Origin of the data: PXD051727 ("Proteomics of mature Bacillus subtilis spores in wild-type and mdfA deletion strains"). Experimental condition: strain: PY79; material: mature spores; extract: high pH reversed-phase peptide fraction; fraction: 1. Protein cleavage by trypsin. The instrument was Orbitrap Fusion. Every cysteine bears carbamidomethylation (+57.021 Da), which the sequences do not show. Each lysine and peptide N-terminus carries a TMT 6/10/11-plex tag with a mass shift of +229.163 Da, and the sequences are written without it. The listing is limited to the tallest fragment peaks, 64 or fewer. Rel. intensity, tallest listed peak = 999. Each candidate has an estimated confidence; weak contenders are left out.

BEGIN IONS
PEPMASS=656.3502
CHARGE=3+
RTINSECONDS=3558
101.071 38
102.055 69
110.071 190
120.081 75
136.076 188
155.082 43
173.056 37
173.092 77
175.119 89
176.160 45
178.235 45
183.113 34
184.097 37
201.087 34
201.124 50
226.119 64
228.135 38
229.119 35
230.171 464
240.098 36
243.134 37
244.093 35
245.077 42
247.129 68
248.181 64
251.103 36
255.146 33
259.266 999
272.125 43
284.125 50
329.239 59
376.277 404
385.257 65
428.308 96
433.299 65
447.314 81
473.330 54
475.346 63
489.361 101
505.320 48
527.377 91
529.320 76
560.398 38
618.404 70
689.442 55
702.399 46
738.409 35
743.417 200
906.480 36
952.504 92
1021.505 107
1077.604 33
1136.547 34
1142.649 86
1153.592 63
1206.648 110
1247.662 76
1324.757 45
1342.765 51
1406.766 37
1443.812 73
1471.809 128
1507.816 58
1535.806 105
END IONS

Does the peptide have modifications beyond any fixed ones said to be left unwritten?
No, nothing to report.

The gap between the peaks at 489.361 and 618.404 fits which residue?
Gap of 129.043 observed, consistent with residue mass 129.043 for glutamate (E).

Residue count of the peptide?
Its length is 13 residues.

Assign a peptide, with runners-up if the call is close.
IGEVDYDEQAELK
Est. probability: 0.99

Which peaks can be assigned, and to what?
cleaved tag = 230.171, y1+ = 376.277, b5+ = 743.417, imm(Y) = 136.076, b7+ = 1021.505, y2+ = 489.361, b3+ = 529.320, y3+ = 618.404, imm(E) = 102.055, y4+ = 689.442, imm(Q) = 101.071, b6+ = 906.480

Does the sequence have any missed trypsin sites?
There are none.